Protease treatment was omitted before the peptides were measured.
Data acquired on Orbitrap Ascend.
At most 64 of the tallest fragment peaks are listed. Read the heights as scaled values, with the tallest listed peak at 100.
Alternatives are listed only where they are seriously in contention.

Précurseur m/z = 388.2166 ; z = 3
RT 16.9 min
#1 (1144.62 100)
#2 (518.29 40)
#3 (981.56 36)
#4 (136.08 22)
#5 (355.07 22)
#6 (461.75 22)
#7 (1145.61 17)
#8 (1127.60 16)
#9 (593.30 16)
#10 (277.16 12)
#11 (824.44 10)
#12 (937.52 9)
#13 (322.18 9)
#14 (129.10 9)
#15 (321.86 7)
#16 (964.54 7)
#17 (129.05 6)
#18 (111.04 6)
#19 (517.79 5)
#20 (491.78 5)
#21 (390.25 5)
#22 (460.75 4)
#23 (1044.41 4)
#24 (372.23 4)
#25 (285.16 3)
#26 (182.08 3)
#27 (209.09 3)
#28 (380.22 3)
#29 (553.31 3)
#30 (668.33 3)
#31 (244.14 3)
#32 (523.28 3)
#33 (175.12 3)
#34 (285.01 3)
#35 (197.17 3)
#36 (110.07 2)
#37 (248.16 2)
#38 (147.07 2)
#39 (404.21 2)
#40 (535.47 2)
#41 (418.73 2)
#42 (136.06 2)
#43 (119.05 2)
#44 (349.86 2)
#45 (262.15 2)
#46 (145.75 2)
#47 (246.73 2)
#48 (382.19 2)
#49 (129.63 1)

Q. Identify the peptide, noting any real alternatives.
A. QPLRDSRKY, confident, 99%

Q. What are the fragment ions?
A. 182.08 y1, 553.31 y4, 277.16 y4²⁺, 668.33 y5, 824.44 y6, 937.52 y7, 517.79 y8²⁺, 248.16 b4²⁺, 981.56 b8, 404.21 y6-NH3²⁺, 460.75 y7-NH3²⁺, 209.09 b2-NH3, 593.30 b5-NH3, 418.73 b7-NH3²⁺, 964.54 b8-NH3, 372.23 internal SRK, 136.08 imm(Y)

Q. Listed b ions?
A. b4 and b8.